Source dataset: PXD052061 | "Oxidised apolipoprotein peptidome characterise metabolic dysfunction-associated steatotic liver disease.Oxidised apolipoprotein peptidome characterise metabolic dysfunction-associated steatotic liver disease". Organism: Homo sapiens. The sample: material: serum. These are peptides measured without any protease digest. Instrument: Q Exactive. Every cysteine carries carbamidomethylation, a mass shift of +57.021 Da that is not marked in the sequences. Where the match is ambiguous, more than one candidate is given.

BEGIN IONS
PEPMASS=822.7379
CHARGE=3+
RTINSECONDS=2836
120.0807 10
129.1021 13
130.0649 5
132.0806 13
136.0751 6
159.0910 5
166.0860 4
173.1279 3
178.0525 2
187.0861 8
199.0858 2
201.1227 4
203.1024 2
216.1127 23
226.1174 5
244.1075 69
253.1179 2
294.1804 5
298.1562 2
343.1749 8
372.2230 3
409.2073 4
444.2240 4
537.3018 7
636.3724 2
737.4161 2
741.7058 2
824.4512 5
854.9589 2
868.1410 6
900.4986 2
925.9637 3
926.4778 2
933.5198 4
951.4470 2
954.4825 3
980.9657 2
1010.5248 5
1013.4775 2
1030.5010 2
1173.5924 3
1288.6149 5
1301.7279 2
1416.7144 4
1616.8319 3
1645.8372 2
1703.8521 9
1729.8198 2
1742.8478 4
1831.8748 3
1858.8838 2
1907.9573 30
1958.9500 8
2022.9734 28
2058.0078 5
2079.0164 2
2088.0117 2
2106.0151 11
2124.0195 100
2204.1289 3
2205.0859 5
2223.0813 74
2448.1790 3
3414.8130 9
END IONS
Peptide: GWVTDGFSSLKDYWSTVKDKF (0.99)
Modifications: none; Monoisotopic mass: 2465.1903 Da; Error: +0.6 ppm; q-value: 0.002; Protein: Apolipoprotein C-III (APOC3, P02656); Protein's organism: Homo sapiens
Identified fragments:
mz,ion
120.0807,immonium F
136.0751,immonium Y
159.0910,immonium W
166.0860,y1
173.1279,int(VT-28)
201.1227,int(VT)
216.1127,a2
244.1075,b2
294.1804,y2
343.1749,b3
372.2230,int(KDK)
409.2073,y3
444.2240,b4
537.3018,y4
636.3724,y5
737.4161,y6
741.7058,y19^3
824.4512,y7
925.9637,y15^2
954.4825,y16^2
1010.5248,y8
1173.5924,y9
1288.6149,y10
1416.7144,y11
1616.8319,y13
1703.8521,y14
1907.9573,y16
2022.9734,y17
2058.0078,b18
2106.0151,y18-18
2124.0195,y18
2205.0859,y19-18
2223.0813,y19